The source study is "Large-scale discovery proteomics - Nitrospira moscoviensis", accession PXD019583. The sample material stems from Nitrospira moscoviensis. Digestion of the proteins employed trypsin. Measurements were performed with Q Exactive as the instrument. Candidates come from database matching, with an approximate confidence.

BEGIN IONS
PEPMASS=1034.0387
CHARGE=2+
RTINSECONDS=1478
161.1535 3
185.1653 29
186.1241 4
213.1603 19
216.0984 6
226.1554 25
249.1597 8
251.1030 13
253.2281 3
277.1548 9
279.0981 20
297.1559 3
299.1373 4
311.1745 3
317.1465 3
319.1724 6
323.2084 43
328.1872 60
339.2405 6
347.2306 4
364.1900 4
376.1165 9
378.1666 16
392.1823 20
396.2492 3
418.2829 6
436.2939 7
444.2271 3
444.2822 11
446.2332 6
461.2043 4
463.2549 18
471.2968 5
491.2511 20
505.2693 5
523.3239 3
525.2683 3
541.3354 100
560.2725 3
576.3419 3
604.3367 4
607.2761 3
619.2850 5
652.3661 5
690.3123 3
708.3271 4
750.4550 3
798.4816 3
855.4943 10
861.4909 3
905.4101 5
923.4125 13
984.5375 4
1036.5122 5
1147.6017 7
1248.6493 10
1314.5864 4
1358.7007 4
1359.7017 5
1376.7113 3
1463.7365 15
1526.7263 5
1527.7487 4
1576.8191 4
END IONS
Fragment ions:
ion	m/z
y5	541.3354
b3	328.1872
int(PPK)	323.2084
a2	185.1653
int(PK)	226.1554
int(DY)	279.0981
b4	491.2511
int(DYL)	392.1823
b2	213.1603
a4	463.2549
int(VDY)	378.1666
y13	1463.7365
int(DY-CO)	251.1030
y4	444.2822
y8	855.4943
y11	1248.6493
int(YL)	277.1548
int(YL-CO)	249.1597
y10	1147.6017
int(PPKI)	436.2939
int(SQ)	216.0984
int(PKI)	339.2405
y12-H2O isotope	1359.7017
y6-H2O	652.3661
y3	347.2306
y9	984.5375
b5	604.3367
int(GK)	186.1241
y14	1576.8191
int(YLS)	364.1900
y12-H2O	1358.7007
int(SQT-H2O)	299.1373
int(SQT)	317.1465
a5	576.3419
y12	1376.7113
y5-H2O	523.3239
Candidate: IVDYLSQTYEGKEPPKIS
Posterior probability: 99%
PTMs: none
Calculated mass: 2066.0572 Da
Precursor error: +2.7 ppm
Explained intensity: 81%